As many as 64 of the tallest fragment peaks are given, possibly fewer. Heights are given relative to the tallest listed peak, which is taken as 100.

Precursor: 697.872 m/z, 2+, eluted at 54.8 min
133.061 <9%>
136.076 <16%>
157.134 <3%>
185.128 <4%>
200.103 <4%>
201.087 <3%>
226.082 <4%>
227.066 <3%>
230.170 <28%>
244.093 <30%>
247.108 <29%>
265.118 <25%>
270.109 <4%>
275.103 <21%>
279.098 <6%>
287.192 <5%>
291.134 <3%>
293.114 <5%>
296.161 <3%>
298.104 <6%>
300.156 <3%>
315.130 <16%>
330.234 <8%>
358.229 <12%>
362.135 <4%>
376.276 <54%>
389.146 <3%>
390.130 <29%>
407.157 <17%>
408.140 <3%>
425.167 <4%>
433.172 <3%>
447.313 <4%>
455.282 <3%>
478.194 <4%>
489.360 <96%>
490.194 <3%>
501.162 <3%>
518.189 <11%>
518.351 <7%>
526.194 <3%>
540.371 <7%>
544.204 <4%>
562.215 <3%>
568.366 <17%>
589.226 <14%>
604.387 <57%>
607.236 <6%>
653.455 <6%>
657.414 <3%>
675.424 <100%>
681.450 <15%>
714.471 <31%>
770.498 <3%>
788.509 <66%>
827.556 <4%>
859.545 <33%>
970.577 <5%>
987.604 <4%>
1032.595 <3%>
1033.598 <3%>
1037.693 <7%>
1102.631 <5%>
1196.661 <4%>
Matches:
1. EYDQALADLK(+229.16) (99%)
Molecular formula: C59[13C]4H100N13[15N]O21 | Matched intensity: 74% | Bonds covered: 8 of 9 | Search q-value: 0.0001 | Organism: Mus musculus | Observed mass: 1393.729 Da
Peak labels:
imm. Y: 136.076
internal AL-CO: 157.134
internal AL: 185.128
internal QA: 200.103
cleaved tag: 230.170
internal DQ: 244.093
a2: 265.118
b2-H2O: 275.103
internal YD: 279.098
b2: 293.114
internal LAD: 300.156
internal DQA: 315.130
y1: 376.276
b3-H2O: 390.130
internal YDQ: 407.157
b3: 408.140
internal YDQA: 478.194
y2: 489.360
b4-H2O: 518.189
b5-H2O: 589.226
y3: 604.387
b5: 607.236
y4-H2O: 657.414
y4: 675.424
y5-H2O: 770.498
y5: 788.509
y6: 859.545
y7-NH3: 970.577
y7: 987.604
y8: 1102.631

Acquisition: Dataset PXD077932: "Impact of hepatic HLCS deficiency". Organism: Mus musculus. Sample conditions: run type: fraction series; material: liver; genotype: Hlcs floxed; time: 24 h fasted; tmt mix: eGFP-injected control and iCre-injected Hlcs liver knockout; fraction: 11. The sample was digested using trypsin. Data were collected with HCD fragmentation on Orbitrap Fusion Lumos.